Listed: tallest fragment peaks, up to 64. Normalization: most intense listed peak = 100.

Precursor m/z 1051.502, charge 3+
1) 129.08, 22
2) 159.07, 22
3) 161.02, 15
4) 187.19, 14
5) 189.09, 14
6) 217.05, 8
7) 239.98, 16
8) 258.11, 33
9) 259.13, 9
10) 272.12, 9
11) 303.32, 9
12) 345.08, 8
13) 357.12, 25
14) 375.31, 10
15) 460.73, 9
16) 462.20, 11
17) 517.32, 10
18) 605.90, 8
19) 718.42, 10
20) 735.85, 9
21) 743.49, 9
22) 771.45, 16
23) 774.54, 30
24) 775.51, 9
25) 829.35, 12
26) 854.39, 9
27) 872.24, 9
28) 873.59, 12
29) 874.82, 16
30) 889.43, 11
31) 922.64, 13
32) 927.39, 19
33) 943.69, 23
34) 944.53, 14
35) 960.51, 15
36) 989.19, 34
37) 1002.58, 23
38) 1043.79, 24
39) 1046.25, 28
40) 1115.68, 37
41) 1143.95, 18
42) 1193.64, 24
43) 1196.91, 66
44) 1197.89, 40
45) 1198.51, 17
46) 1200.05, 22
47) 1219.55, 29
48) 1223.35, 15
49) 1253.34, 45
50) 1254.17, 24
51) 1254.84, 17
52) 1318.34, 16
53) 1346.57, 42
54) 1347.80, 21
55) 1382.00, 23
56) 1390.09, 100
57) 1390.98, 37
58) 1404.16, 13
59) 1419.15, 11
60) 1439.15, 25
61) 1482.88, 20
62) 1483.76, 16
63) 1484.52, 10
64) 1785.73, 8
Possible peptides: {"STSVSGEIYTLEHNDGSQSDTAVGTVGAGGKK": "probable"}
Mods: none
Formula: C130H210N38O53
Explained intensity: 45%
Bonds covered: 12 of 31
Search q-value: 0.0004
Protein: Regulating synaptic membrane exocytosis protein 1 (Rims1, Q99NE5)
Precursor neutral mass: 3151.484 Da
Order taken from the database: S1-T2, G6-E7, Y9-E12, N14-S17, Q18-A22, G24-V26, G27-K32
Peak assignments: {"517.32": "y6", "774.54": "y9", "873.59": "y10", "874.82": "y19(2+)", "943.69": "y20(2+)", "1196.91": "y24(2+)", "1253.34": "y25(2+)", "1346.57": "y27(2+)", "1390.09": "y28(2+)", "1439.15": "y29(2+)", "1482.88": "y30(2+)", "989.19": "y30(3+)", "189.09": "b2", "375.31": "b4", "462.20": "b5", "889.43": "b17(2+)", "129.08": "y1-H2O", "357.12": "b4-H2O", "743.49": "b8-H2O", "161.02": "a2", "258.11": "b3-H2O or y2-NH3", "775.51": "y9+i"}

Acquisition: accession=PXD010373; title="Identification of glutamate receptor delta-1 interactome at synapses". The sample analysed here came from Mus musculus. Sample conditions: strain: Swiss; material: brain synaptic membrane fraction; time: postnatal day 15; extract: immunoprecipitation, on-bead tryptic digest. The peptides result from digestion with trypsin. Fragmentation: HCD; instrument: Orbitrap Fusion Lumos. Fragment masses are of low resolution, good to about 0.5 m/z.